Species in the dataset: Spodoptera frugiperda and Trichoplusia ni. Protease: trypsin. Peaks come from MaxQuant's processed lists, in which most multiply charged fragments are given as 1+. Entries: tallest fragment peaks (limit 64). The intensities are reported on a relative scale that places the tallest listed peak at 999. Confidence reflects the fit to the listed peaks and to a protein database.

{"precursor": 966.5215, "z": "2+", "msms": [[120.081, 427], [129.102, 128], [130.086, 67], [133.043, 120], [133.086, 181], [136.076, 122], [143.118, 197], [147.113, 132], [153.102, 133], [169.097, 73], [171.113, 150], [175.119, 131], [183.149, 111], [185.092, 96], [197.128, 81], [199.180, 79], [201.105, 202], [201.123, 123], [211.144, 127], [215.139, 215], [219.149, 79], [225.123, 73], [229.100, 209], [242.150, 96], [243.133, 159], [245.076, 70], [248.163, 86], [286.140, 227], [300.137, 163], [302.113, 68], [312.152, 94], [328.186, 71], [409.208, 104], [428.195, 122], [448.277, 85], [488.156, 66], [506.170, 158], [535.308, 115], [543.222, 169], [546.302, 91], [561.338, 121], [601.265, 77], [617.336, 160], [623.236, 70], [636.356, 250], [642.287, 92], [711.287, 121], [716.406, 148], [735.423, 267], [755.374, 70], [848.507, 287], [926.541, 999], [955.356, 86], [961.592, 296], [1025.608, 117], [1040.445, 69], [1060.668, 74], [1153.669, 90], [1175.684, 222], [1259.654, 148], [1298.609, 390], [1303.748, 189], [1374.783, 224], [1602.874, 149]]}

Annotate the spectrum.
129.10: y1-18, 130.09: y1-17, 147.11: y1, 215.14: a2, 225.12: b2-18, 243.13: b2, 248.16: y2, 300.14: internal-PMA, 312.15: b3-18, 328.19: internal-DVI, 409.21: b4-18, 428.20: internal-PMAQ, 448.28: y4, 535.31: y5, 543.22: internal-PMAQD, 636.36: y6, 642.29: internal-PMAQDV, 735.42: y7, 848.51: y8, 961.59: y9, 1060.67: y10, 1175.68: y11, 1303.75: y12, 1374.78: y13, 1602.87: y15

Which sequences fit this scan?
ELSPMAQDVIIVTSSLTK
P(correct): 0.99